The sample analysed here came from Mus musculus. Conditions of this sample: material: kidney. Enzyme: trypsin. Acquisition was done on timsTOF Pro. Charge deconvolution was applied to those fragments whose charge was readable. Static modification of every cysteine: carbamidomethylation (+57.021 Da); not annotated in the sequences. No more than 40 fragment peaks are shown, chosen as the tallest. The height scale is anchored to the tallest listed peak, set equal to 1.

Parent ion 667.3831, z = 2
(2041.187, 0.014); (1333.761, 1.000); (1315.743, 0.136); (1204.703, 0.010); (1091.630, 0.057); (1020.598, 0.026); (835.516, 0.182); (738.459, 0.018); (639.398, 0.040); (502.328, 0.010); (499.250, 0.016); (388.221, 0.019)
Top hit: ELAGQPVHLK(+86.04)R
ID confidence: 85%
PTMs: hydroxyisobutyrylation on K10 | Monoisotopic mass: 1332.7514 Da | Explained intensity: 89% | Bonds covered: 7 of 10 | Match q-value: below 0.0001 | Protein match: Calpain-1 catalytic subunit (Capn1, O35350) | Measured neutral mass: 1332.752 Da | Stretches of unproven order: G4-Q5, L9-R11
Annotated peaks:
(2041.187, 0.014) = unknown; (1333.761, 1.000) = precursor; (1315.743, 0.136) = unknown; (1204.703, 0.010) = y10; (1091.630, 0.057) = y9; (1020.598, 0.026) = y8; (835.516, 0.182) = y6; (738.459, 0.018) = y5; (639.398, 0.040) = y4; (502.328, 0.010) = y3; (499.250, 0.016) = b5; (388.221, 0.019) = unknown